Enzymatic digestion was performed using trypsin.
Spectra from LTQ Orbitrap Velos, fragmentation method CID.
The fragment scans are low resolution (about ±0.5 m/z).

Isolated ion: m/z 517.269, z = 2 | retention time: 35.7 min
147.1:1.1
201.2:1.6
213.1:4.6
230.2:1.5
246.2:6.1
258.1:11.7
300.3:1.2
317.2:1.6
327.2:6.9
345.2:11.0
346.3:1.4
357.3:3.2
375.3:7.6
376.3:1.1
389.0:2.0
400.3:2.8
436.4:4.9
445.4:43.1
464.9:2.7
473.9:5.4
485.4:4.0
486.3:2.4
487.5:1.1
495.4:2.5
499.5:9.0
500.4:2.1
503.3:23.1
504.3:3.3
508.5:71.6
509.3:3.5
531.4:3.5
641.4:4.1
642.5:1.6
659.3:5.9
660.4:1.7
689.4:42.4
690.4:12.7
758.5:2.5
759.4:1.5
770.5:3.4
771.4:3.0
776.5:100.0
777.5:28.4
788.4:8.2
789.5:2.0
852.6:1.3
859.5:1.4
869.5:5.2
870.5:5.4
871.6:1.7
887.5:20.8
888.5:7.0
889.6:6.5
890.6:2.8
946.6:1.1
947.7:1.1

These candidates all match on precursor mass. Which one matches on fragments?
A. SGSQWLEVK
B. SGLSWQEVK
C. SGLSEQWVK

It's B: SGLSWQEVK. b and y ions that find a matching peak: 10 for A, 17 for B and 13 for C.

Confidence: 99%
Peak annotations: y6 (776.5), precursor-H2O 2+ (508.5), y7 2+ (445.4), y5 (689.4), y6 isotope (777.5), y4 (503.3), b8 (887.5), y5 isotope (690.4), b3 (258.1), b4 (345.2), b7 (788.4), y3 (375.3), b8 isotope (888.5), b4-H2O (327.2), y2 (246.2), b6 (659.3), y8 2+ (473.9), b8-NH3 (870.5), b8-H2O (869.5), b6-H2O (641.4), y4-H2O (485.4), b5 (531.4), y4 isotope (504.3), y3-H2O (357.3), y6-H2O (758.5), y6 2+ (389.0), b7 isotope (789.5), b6 isotope (660.4), b6-H2O isotope (642.5), a3 (230.2), y1 (147.1), y3 isotope (376.3)